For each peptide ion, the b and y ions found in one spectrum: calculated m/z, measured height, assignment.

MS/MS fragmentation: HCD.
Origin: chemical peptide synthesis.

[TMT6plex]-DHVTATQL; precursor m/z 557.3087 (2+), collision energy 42
132.1019=60 y1,
260.1605=30 y2,
341.6897=340 b4²⁺,
345.1971=290 b1,
377.2083=150 b5²⁺,
427.7321=20 b6²⁺,
482.2561=999 b2,
581.3245=310 b3,
682.3721=160 b4,
753.4092=100 b5,
854.4570=20 b6

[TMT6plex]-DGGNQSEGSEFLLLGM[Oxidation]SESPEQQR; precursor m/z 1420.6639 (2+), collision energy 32
175.1190=333 y1,
303.1775=100 y2,
345.1971=999 b1,
431.2361=366 y3,
459.2401=100 b3,
573.2830=166 b4,
657.3315=466 y5,
701.3416=466 b5,
744.3635=766 y6,
788.3736=233 b6,
873.4061=166 y7,
890.4327=67 y15²⁺,
917.4162=566 b7,
960.4381=333 y8,
974.4377=133 b8,
1061.4697=166 b9,
1164.4950=300 y10,
1190.5123=333 b10,
1277.5791=166 y11,
1337.5807=166 b11,
1390.6631=100 y12,
1450.6648=300 b12,
1563.7488=233 b13,
1676.8329=166 b14

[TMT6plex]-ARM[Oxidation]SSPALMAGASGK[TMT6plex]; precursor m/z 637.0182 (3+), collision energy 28
433.2972=272 y2,
473.7525=91 b7²⁺,
520.3292=545 y3,
530.2946=454 b8²⁺,
591.3663=182 y4,
595.8148=636 b9²⁺,
631.3334=999 b10²⁺,
648.3878=726 y5,
659.8441=363 b11²⁺,
695.3627=363 b12²⁺,
719.4249=363 y6,
738.8787=182 b13²⁺,
850.4654=91 y7

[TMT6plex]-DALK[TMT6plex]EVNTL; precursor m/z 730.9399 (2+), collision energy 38
132.1019=20 y1,
233.1496=70 y2,
345.1971=480 b1,
347.1925=10 y3,
416.2343=230 b2,
443.7917=230 b4²⁺,
508.3130=999 b5²⁺,
529.3184=210 b3,
557.8472=490 b6²⁺,
614.8687=779 b7²⁺,
665.3926=280 b8²⁺,
886.5762=30 b4,
932.5614=90 y6,
1015.6188=50 b5,
1045.6455=40 y7,
1114.6873=30 b6,
1116.6826=100 y8,
1228.7301=20 b7

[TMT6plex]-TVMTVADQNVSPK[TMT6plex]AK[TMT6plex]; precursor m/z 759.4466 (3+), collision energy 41
331.2179=679 b1,
376.2757=370 y1,
402.7890=10 y3²⁺,
430.2863=659 b2,
447.3128=350 y2,
451.3154=460 y4²⁺,
494.8314=330 y5²⁺,
544.3656=160 y6²⁺,
561.3268=629 b3,
601.3871=80 y7²⁺,
662.3745=999 b4,
665.4164=120 y8²⁺,
722.9298=20 y9²⁺,
758.4484=80 y10²⁺,
761.4429=559 b5,
804.5707=80 y3,
807.9826=30 y11²⁺,
832.4800=340 b6,
858.5065=20 y12²⁺,
901.6235=659 y4,
915.5134=40 b13²⁺,
924.0267=30 y13²⁺,
947.5070=589 b7,
988.6555=430 y5,
1075.5656=130 b8,
1087.7240=70 y6,
1189.6084=150 b9,
1201.7668=60 y7,
1288.6769=70 b10,
1329.8254=20 y8,
1375.7089=40 b11,
1444.8524=40 y9,
1515.8895=40 y10

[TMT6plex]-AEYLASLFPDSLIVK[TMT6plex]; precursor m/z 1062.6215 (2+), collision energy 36
301.2073=290 b1,
376.2757=999 y1,
430.2499=729 b2,
475.3441=659 y2,
588.4282=290 y3,
593.3132=629 b3,
701.5123=60 y4,
706.3973=509 b4,
777.4344=430 b5,
788.5443=290 y5,
864.4664=390 b6,
903.5712=30 y6,
977.5505=240 b7,
1000.6240=410 y7,
1124.6189=240 b8,
1147.6924=130 y8,
1260.7765=30 y9,
1336.6986=20 b10,
1347.8085=40 y10,
1418.8456=20 y11

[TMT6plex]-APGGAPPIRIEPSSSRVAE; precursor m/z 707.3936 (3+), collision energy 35
148.0604=190 y1,
219.0975=130 y2,
301.2073=999 b1,
318.1660=20 y3,
398.2601=20 b2,
416.7116=30 y8²⁺,
455.2816=30 b3,
512.3030=160 b4,
523.8190=170 b9²⁺,
561.2991=30 y5,
583.3401=729 b5,
644.8824=240 b11²⁺,
648.3311=30 y6,
680.3929=30 b6,
693.4088=40 b12²⁺,
720.8939=20 y13²⁺,
735.3632=30 y7,
736.9248=50 b13²⁺,
769.4203=140 y14²⁺,
780.4408=50 b14²⁺,
823.9568=60 b15²⁺,
832.4159=430 y8,
861.9603=60 y17²⁺,
890.5297=40 b8,
910.4867=709 y18²⁺,
961.4585=80 y9,
1074.5426=100 y10

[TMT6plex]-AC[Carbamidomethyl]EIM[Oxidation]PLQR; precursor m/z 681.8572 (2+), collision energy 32
175.1190=999 y1,
301.2073=619 b1,
303.1775=100 y2,
416.2616=20 y3,
461.2380=270 b2,
513.3143=470 y4,
590.2806=889 b3,
660.3497=70 y5,
703.3646=939 b4,
773.4338=130 y6,
850.4000=649 b5,
902.4764=50 y7,
1060.5369=120 b7,
1062.5071=140 y8,
1188.5955=100 b8

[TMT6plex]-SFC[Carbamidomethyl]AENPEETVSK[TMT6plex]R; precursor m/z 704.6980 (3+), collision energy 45
175.1190=669 y1,
266.6920=30 y2²⁺,
310.2081=30 y3²⁺,
317.2022=719 b1,
359.7423=30 y4²⁺,
410.2661=150 y5²⁺,
464.2707=569 b2,
474.7874=100 y6²⁺,
532.3768=70 y2,
587.8351=180 y8²⁺,
619.4089=130 y3,
624.3013=999 b3,
644.8566=40 y9²⁺,
695.3384=639 b4,
709.3779=10 y10²⁺,
718.4773=90 y4,
744.8964=10 y11²⁺,
819.5250=190 y5,
824.3810=739 b5,
938.4240=539 b6,
948.5676=160 y6,
969.4876=10 b13²⁺,
1035.4767=20 b7,
1077.6101=100 y7,
1164.5193=40 b8,
1174.6630=360 y8,
1288.7058=70 y9,
1293.5619=10 b9,
1394.6096=10 b10,
1417.7484=40 y10,
1488.7855=30 y11,
1648.8162=10 y12

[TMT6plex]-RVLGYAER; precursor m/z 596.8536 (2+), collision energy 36
175.1190=999 y1,
304.1616=50 y2,
375.1987=30 y3,
386.2713=190 b1,
409.7579=30 b5²⁺,
445.2765=40 b6²⁺,
485.3397=30 b2,
509.7978=170 b7²⁺,
595.2834=50 y5,
598.4238=20 b3,
708.3675=110 y6,
807.4359=270 y7,
818.5086=50 b5,
889.5457=70 b6,
1018.5883=490 b7

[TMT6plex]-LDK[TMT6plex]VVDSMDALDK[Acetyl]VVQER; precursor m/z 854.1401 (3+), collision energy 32
175.1190=100 y1,
304.1616=30 y2,
343.2543=40 b1,
408.2732=40 b3²⁺,
432.2201=80 y3,
457.8074=130 b4²⁺,
458.2812=130 b2,
507.3416=180 b5²⁺,
531.2885=80 y4,
564.8551=999 b6²⁺,
608.3711=120 b7²⁺,
630.3569=60 y5,
673.8914=110 b8²⁺,
731.4048=679 b9²⁺,
766.9233=240 b10²⁺,
800.4625=290 y6,
823.4654=150 b11²⁺,
880.9789=360 b12²⁺,
915.4894=150 y7,
966.0316=190 b13²⁺,
1015.5659=150 b14²⁺,
1028.5735=70 y8,
1052.0695=140 y16²⁺,
1065.1001=70 b15²⁺,
1099.6106=160 y9,
1109.5830=50 y17²⁺,
1193.6506=50 b17²⁺,
1214.6376=80 y10,
1345.6780=30 y11,
1432.7101=190 y12,
1547.7369=30 y13